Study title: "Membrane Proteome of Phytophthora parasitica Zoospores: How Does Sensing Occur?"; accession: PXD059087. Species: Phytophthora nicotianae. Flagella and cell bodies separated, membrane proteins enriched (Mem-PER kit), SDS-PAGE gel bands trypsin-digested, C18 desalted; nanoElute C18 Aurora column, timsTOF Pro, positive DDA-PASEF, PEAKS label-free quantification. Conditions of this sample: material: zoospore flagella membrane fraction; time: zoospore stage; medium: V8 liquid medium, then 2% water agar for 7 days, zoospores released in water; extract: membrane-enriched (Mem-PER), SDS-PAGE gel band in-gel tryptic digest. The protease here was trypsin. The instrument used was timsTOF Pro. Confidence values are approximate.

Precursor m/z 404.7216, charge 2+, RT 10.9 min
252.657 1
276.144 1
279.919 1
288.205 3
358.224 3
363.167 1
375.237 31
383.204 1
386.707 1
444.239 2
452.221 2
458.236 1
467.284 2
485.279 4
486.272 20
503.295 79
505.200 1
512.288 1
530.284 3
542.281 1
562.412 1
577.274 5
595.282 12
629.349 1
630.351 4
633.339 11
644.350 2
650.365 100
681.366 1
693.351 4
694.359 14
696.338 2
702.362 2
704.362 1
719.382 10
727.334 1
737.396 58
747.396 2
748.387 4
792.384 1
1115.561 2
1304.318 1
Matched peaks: 288.205 y2 +IR | 375.237 y3 +S | 503.295 y4 +Q | 650.365 y5 +F | 737.396 y6 +S | 485.279 y4-H2O | 486.272 y4-NH3 | 633.339 y5-NH3 | 719.382 y6-H2O | 363.167 SFQ internal
Top hit: ASFQSIR 99%
Modifications: none; Chemical formula: C35H57N11O11; Theoretical neutral mass: 807.4239 Da; Intensity explained: 80%; Cleavages seen: 5 of 6; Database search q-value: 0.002